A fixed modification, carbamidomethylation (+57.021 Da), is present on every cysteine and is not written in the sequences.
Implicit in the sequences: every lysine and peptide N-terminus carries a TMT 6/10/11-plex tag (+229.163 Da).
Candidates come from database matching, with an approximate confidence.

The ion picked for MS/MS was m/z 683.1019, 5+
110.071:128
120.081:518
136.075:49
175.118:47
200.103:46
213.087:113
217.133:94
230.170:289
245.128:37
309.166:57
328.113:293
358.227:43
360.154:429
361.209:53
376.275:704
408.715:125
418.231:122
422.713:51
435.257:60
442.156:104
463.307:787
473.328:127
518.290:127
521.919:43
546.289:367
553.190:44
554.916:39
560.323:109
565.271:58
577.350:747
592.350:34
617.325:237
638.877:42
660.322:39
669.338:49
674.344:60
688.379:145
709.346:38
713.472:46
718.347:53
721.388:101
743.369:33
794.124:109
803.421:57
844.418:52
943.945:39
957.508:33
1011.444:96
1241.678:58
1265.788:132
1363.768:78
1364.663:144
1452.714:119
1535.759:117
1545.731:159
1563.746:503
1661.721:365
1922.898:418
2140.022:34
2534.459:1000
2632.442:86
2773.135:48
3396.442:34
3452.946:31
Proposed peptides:
#1 MGQAGS[Phospho]TISNS[Phospho]HAQPFDFPDDNQNSK	0.40
#2 MGQAGS[Phospho]TIS[Phospho]NSHAQPFDFPDDNQNSK	0.30
#3 MGQAGST[Phospho]ISNS[Phospho]HAQPFDFPDDNQNSK	0.10
#4 MGQAGST[Phospho]IS[Phospho]NSHAQPFDFPDDNQNSK	0.10
Observed mass: 3410.473 Da
Peak assignments (first sequence): 376.275: y1+, 463.307: y2+, 577.350: y3+, 361.209: b1+, 418.231: b2+, 546.289: b3+, 617.325: b4+, 674.344: b5+, 560.323: y3-NH3+, 688.379: y4-NH3+, 565.271: y8-NH3++, 743.369: b6-H3PO4+, 844.418: b7-H3PO4+, 957.508: b8-H3PO4+, 1661.721: b14-H3PO4+, 518.290: a3+, 200.103: int. QA, 213.087: int. PD, 217.133: int. PF-CO, 245.128: int. PF, 328.113: int. PDD, 360.154: int. PFD, 442.156: int. PDDN, 110.071: imm H, 120.081: imm F, 230.170: intact tag

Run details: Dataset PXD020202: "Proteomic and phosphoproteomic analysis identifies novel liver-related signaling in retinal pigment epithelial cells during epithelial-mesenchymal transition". In terms of species, the sample is from Homo sapiens. The sample: strain: hiPSC-derived retinal pigment epithelium (from IMR-90 fibroblast iPSCs); material: cells. The digesting enzyme was trypsin. Acquired on Q Exactive. Fragment peaks have been charge-reduced to 1+ wherever their charge could be determined.